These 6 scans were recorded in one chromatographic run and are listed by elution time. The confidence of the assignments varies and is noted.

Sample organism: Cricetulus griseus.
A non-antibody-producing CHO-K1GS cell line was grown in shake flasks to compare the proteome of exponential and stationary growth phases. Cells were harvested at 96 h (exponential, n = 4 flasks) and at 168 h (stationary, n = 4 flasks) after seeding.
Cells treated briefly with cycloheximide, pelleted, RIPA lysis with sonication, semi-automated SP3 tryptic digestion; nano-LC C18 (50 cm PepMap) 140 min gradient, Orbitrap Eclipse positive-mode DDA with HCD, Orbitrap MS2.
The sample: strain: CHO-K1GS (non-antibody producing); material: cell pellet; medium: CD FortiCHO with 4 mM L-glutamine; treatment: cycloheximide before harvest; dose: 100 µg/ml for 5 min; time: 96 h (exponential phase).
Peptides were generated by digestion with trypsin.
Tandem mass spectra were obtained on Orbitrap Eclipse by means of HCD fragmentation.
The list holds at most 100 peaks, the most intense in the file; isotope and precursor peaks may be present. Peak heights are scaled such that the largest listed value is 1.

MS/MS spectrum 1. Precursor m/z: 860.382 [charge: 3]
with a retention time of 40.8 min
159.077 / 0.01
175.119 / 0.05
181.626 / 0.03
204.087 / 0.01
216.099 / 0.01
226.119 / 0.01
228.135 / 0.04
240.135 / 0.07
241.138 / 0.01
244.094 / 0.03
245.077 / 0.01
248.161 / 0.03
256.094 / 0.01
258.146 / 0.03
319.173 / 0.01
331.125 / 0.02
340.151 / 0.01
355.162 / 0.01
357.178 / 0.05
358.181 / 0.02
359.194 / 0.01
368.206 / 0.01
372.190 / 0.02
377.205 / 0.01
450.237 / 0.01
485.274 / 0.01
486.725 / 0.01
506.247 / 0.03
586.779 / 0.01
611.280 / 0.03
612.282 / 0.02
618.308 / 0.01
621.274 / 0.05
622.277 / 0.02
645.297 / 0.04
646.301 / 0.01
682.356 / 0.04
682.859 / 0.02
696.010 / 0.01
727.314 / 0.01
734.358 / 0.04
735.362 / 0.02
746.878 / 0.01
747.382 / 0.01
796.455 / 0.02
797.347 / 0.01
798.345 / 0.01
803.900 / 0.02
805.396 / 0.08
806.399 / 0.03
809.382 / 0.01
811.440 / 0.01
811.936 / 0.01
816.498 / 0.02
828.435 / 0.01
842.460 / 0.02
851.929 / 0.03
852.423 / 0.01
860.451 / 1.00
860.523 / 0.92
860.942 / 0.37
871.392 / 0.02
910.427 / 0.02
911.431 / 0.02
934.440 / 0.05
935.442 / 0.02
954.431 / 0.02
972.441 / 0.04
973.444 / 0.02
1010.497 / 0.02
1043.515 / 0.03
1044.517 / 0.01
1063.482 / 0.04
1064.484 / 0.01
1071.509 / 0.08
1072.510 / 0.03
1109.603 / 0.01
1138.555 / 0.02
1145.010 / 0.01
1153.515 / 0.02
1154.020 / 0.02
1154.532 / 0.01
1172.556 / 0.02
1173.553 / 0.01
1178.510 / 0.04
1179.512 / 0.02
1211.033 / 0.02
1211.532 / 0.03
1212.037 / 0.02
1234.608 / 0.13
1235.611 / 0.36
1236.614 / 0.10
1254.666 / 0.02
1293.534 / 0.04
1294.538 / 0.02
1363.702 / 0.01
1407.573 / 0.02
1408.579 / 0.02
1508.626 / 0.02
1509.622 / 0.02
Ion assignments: 248.16 y2 +TK, 377.21 y3 +E, 506.25 y4 +E, 621.27 y5 +D, 734.36 y6 +L, 805.40 y7 +A, 934.44 y8 +E, 1063.48 y9 +E, 1178.51 y10 +D, 1293.53 y11 +D, 1407.57 y12 +N, 1508.63 y13 +T, 1153.52 y21++, 1211.03 y22++ +N[+0.9840], 159.08 b2 +AS, 331.13 b4 +N[+0.9840]G, 645.30 b7 +SAR, 871.39 b9 +PE, 972.44 b10 +T, 486.73 b10++, 1071.51 b11 +V, 1172.56 b12 +T, 586.78 b12++, 359.19 y3-H2O, 1145.01 y21-NH3++, 256.09 b3-H2O, 954.43 b10-H2O, 1043.52 a11, 216.10 internal GSA, 622.28 y5 isotope, 646.30 b7 isotope, 735.36 y6 isotope, 806.40 y7 isotope, 935.44 y8 isotope, 973.44 b10 isotope, 1044.52 a11 isotope, 1064.48 y9 isotope, 1072.51 b11 isotope, 1154.02 y21++ isotope, 1173.55 b12 isotope, 1179.51 y10 isotope, 1211.53 y22++ isotope, 1212.04 y22++ 2nd isotope, 1294.54 y11 isotope, 1408.58 y12 isotope, 1509.62 y13 isotope
Shortlist:
* ASN[+0.9840]GSARPETVTNDDEEALDEETK (90%)
Elemental formula: C102H163N29O49; Bond coverage: 18 of 23; Neutral mass: 2578.124 Da

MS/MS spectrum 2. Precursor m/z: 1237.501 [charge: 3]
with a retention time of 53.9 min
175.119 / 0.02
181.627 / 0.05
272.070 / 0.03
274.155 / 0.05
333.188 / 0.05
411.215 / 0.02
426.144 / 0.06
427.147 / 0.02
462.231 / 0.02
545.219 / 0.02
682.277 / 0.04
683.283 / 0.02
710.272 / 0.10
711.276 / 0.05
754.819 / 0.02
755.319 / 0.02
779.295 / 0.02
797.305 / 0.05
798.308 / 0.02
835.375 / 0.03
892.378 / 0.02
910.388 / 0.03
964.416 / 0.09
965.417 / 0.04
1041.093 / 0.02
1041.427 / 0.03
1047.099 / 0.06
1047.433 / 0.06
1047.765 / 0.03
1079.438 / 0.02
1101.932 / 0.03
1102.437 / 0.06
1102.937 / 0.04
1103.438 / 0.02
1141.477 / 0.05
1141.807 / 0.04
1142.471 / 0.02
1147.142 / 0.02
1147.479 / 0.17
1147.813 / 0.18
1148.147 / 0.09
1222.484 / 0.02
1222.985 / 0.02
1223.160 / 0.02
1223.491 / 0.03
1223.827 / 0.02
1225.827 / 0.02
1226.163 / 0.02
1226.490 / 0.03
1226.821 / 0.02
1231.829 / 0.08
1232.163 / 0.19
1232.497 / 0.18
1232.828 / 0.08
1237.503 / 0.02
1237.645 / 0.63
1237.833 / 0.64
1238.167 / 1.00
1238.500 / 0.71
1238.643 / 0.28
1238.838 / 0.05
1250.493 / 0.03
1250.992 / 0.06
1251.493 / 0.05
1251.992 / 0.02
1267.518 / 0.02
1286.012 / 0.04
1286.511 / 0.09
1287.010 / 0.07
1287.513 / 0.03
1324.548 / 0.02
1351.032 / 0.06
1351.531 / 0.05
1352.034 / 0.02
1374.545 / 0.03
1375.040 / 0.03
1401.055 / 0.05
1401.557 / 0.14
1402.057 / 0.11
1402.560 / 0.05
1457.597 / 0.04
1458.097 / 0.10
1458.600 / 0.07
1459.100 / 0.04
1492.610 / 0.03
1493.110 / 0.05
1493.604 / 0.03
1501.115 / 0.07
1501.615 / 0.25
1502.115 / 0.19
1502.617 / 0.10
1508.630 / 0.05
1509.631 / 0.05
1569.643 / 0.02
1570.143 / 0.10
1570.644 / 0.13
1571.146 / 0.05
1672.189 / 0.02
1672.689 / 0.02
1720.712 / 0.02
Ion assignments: 175.12 y1 +R, 333.19 y3 +TG, 462.23 y4 +E, 835.38 y7 +C[+57.0215]NV, 964.42 y8 +E, 1079.44 y9 +D, 1267.52 y11 +ST, 1324.55 y12 +G, 1508.63 y14 +PS, 754.82 y14++, 1250.49 y22++, 1286.01 y23++ +A, 1401.06 y25++ +TE, 1457.60 y26++ +L, 1501.12 y27++ +S, 1569.64 y28++ +H, 1147.14 y31+++ +PGF, 272.07 b2 +C[+57.0215]Q[-17.0265], 426.14 b4 +PG, 710.27 b6 +FH, 797.31 b7 +S, 910.39 b8 +L, 1101.93 b19++, 1222.48 b22++ +PSG, 1492.61 y27-NH3++, 779.30 b7-H2O, 892.38 b8-H2O, 682.28 a6, 1231.83 parent-NH3+++, 1237.50 parent+++, 545.22 internal PSGSTD, 427.15 b4 isotope, 683.28 a6 isotope, 711.28 b6 isotope, 755.32 y14++ isotope, 798.31 b7 isotope, 965.42 y8 isotope, 1102.44 b19++ isotope, 1102.94 b19++ 2nd isotope, 1103.44 b19++ 3rd isotope, 1222.99 b22++ isotope, 1223.49 b22++ 2nd isotope, 1232.16 parent-NH3+++ isotope, 1232.50 parent-NH3+++ 2nd isotope, 1232.83 parent-NH3+++ 3rd isotope, 1250.99 y22++ isotope, 1251.49 y22++ 2nd isotope, 1251.99 y22++ 3rd isotope, 1286.51 y23++ isotope, 1287.01 y23++ 2nd isotope, 1287.51 y23++ 3rd isotope, 1401.56 y25++ isotope, 1402.06 y25++ 2nd isotope, 1402.56 y25++ 3rd isotope, 1458.10 y26++ isotope, 1458.60 y26++ 2nd isotope, 1459.10 y26++ 3rd isotope, 1493.11 y27-NH3++ isotope, 1493.60 y27-NH3++ 2nd isotope, 1509.63 y14 isotope
Shortlist:
* C[+57.0215]Q[-17.0265]PGFHSLTEAGC[+57.0215]RPC[+57.0215]SC[+57.0215]NPSGSTDEC[+57.0215]NVETGR (75%)
* another sequence or form (25%)
Neutral mass: 3709.481 Da

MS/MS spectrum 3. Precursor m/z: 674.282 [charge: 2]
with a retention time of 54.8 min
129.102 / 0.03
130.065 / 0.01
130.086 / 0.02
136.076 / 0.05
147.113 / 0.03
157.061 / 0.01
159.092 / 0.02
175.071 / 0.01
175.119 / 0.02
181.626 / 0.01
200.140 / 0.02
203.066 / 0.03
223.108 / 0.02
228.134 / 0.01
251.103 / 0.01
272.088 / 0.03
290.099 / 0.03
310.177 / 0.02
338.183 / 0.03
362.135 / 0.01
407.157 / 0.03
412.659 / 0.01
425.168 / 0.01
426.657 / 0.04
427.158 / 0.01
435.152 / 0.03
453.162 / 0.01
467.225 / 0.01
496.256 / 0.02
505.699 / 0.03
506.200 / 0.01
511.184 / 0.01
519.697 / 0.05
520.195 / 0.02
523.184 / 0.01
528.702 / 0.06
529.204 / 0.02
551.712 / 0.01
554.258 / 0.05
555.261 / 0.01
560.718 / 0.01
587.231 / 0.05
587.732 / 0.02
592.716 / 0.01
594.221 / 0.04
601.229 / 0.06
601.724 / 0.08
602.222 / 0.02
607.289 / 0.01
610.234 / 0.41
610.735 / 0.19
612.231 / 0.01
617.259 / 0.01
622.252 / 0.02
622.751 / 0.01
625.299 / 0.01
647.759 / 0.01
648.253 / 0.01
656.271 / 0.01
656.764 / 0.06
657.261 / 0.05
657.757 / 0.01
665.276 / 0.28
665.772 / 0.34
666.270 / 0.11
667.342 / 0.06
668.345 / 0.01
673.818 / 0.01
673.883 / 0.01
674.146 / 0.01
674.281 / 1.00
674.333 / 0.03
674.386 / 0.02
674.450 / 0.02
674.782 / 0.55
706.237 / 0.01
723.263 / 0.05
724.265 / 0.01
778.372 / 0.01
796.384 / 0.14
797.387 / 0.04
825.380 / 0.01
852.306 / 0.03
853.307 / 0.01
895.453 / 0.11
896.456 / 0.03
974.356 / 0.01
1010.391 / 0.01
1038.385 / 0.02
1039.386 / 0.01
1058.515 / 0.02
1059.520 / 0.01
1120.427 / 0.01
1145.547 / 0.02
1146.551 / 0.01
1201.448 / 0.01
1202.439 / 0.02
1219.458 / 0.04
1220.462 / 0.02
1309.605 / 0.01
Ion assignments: 147.11 y1 +K, 310.18 y2 +Y, 496.26 y3 +W, 625.30 y4 +E, 825.38 y6 +AE, 1120.43 y8 +QE[+37.9469], 560.72 y8++, 617.26 y9++ +L, 228.13 b2 +NL, 523.18 b4 +QE[+37.9469], 594.22 b5 +A, 723.26 b6 +E, 852.31 b7 +E, 1038.39 b8 +W, 1201.45 b9 +Y, 129.10 y1-H2O, 130.09 y1-NH3, 607.29 y4-H2O, 974.36 y7-H2O, 551.71 y8-H2O++, 338.18 b3-H2O, 706.24 b6-NH3, 200.14 a2, 1010.39 a8, 665.28 parent-H2O++, 665.77 parent-NH3++, 674.28 parent++, 136.08 imm. Y, 159.09 imm. W, 666.27 parent-NH3++ isotope, 724.27 b6 isotope, 853.31 b7 isotope, 1039.39 b8 isotope
Shortlist:
* NLQEAEEWYK and a calcium ion in place of two protons (+37.947 Da), position not fixed by the fragments (90%)
Neutral mass: 1346.549 Da

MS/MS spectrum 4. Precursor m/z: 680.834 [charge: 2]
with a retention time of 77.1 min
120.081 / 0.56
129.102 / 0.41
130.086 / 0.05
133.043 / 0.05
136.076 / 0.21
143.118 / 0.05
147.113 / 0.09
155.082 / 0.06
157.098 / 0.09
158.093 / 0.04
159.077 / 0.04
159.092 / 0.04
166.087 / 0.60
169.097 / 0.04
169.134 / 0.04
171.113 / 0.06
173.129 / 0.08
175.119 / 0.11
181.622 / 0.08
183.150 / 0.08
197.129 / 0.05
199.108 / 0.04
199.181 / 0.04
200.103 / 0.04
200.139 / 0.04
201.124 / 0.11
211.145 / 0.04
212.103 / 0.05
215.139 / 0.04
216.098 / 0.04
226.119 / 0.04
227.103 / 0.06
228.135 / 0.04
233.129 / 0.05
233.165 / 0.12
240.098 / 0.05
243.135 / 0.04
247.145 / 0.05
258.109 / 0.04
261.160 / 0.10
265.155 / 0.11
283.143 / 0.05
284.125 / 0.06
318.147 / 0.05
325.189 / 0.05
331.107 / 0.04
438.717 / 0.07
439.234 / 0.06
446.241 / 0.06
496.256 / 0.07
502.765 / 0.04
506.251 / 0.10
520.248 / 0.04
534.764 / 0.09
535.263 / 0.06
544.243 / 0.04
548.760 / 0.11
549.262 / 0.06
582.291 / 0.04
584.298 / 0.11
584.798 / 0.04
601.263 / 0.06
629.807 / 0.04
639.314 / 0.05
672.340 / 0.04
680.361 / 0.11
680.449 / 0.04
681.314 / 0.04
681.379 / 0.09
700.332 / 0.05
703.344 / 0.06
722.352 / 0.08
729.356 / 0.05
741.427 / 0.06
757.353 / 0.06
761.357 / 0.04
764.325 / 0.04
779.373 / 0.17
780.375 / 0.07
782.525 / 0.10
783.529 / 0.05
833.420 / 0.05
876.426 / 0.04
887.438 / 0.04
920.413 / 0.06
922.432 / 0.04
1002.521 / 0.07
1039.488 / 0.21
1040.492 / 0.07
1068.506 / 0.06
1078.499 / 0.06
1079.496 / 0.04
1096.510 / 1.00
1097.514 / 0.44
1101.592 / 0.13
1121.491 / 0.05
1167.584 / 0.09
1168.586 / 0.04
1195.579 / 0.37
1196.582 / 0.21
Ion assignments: 166.09 y1 +F, 265.16 y2 +V, 582.29 y5 +PYG, 639.31 y6 +G, 922.43 y9 +GPE, 439.23 b3 +KFY, 496.26 b4 +G, 722.35 b6 +PE, 779.37 b7 +G, 876.43 b8 +P, 438.72 b8++, 1039.49 b9 +Y, 520.25 b9++, 1096.51 b10 +G, 548.76 b10++, 1195.58 b11 +V, 247.15 y2-H2O, 761.36 b7-H2O, 1078.50 b10-H2O, 1167.58 a11, 129.10 internal GV-CO, 155.08 internal GP, 157.10 internal GV, 199.11 internal PE-CO, 227.10 internal PE, 284.13 internal GPE, 318.15 internal YGP, 544.24 internal PEGPY, 601.26 internal PEGPYG, 120.08 imm. F, 136.08 imm. Y, 549.26 b10++ isotope, 780.38 b7 isotope, 1040.49 b9 isotope, 1079.50 b10-H2O isotope, 1097.51 b10 isotope, 1168.59 a11 isotope, 1196.58 b11 isotope
Shortlist:
* KFYGPEGPYGVF (99%)
Elemental formula: C68H89N13O17; Bond coverage: 8 of 11; Neutral mass: 1359.653 Da

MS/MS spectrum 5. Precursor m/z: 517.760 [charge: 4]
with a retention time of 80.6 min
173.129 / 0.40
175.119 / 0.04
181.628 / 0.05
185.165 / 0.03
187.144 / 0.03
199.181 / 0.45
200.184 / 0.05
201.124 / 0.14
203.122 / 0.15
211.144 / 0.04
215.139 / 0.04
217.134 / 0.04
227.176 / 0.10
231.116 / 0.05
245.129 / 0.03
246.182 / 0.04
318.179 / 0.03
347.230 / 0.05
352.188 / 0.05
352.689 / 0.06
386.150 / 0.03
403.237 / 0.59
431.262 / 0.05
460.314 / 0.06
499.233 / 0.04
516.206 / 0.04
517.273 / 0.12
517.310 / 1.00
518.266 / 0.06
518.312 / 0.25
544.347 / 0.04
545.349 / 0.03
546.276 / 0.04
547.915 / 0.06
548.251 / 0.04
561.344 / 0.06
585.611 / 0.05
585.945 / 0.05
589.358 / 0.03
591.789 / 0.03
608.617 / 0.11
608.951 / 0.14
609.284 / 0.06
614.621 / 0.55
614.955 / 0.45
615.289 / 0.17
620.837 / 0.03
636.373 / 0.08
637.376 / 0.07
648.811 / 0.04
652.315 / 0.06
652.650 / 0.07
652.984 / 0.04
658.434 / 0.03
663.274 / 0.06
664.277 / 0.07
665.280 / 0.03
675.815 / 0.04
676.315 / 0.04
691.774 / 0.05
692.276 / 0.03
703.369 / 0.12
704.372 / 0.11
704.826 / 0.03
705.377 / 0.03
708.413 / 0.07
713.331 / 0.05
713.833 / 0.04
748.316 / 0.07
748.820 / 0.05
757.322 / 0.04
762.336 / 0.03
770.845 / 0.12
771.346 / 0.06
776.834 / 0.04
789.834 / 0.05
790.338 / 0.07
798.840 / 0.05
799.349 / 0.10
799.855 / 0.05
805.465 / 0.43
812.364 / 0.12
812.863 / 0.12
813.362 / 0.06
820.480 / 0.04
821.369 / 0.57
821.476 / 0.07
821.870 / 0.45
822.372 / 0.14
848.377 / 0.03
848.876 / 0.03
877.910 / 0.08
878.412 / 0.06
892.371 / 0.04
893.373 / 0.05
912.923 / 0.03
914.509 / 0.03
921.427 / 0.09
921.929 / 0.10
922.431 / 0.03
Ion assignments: 246.18 y2 +VK, 347.23 y3 +T, 460.31 y4 +L, 589.36 y5 +E, 591.79 y11++, 648.81 y12++ +N, 713.33 y13++ +E, 770.85 y14++ +D, 821.37 y15++ +T, 877.91 y16++ +L, 921.43 y17++ +S, 227.18 b2 +LI, 762.34 y14-NH3++, 812.36 y15-H2O++, 199.18 a2, 200.18 a2 isotope, 713.83 y13++ isotope, 771.35 y14++ isotope, 812.86 y15-H2O++ isotope, 813.36 y15-H2O++ 2nd isotope, 821.87 y15++ isotope, 822.37 y15++ 2nd isotope, 878.41 y16++ isotope, 921.93 y17++ isotope, 922.43 y17++ 2nd isotope
Shortlist:
* LISLTDENALAGNEELTVK, carrying a calcium ion in place of two protons (+37.947 Da) at an undetermined site (90%)
Neutral mass: 2067.011 Da

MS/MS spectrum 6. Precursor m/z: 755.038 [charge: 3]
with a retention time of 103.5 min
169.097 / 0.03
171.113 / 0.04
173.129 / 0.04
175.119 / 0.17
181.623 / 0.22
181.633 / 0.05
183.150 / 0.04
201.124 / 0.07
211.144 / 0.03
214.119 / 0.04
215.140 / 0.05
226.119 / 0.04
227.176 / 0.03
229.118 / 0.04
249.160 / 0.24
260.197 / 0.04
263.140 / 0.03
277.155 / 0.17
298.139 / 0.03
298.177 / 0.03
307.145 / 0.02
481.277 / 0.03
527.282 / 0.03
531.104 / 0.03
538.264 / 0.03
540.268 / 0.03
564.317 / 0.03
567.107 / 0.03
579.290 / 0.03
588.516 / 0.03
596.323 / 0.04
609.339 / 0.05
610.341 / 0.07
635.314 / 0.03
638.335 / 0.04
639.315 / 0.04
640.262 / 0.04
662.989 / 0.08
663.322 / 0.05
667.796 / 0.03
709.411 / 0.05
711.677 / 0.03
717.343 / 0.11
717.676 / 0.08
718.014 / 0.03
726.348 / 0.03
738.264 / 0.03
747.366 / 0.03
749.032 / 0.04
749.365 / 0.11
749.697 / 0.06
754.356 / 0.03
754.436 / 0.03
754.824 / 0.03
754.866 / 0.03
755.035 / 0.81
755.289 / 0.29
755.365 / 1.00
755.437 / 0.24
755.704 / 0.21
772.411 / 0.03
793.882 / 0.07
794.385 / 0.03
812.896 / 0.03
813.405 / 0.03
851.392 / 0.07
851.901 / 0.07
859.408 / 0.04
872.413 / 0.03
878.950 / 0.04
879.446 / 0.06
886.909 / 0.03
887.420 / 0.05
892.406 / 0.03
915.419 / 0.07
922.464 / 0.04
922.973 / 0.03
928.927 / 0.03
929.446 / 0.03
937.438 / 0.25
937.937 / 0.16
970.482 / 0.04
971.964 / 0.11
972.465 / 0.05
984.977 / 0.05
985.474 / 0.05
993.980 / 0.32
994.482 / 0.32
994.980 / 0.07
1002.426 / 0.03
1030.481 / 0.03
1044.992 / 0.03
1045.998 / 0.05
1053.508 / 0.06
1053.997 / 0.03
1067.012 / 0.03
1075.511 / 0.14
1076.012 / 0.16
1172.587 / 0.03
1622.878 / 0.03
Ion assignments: 175.12 y1 +R, 639.32 y5, 793.88 y13++, 851.39 y14++ +D, 886.91 y15++ +A, 937.44 y16++ +T, 993.98 y17++ +L, 662.99 y17+++, 1075.51 y18++ +Y, 717.34 y18+++, 277.16 b2 +IY, 928.93 y16-NH3++, 984.98 y17-H2O++, 249.16 a2, 749.03 parent-H2O+++, 749.37 parent-NH3+++, 755.04 parent+++, 663.32 y17+++ isotope, 717.68 y18+++ isotope, 718.01 y18+++ 2nd isotope, 749.70 parent-NH3+++ isotope, 755.37 parent+++ isotope, 755.70 parent+++ 2nd isotope, 794.39 y13++ isotope, 851.90 y14++ isotope, 937.94 y16++ isotope, 985.47 y17-H2O++ isotope, 994.48 y17++ isotope, 994.98 y17++ 2nd isotope, 1076.01 y18++ isotope
Shortlist:
* IYLTADNLVLNLQDESFTR + a calcium ion in place of two protons (+37.947 Da) (site open) (40%)
* another sequence or form (60%)
Neutral mass: 2262.092 Da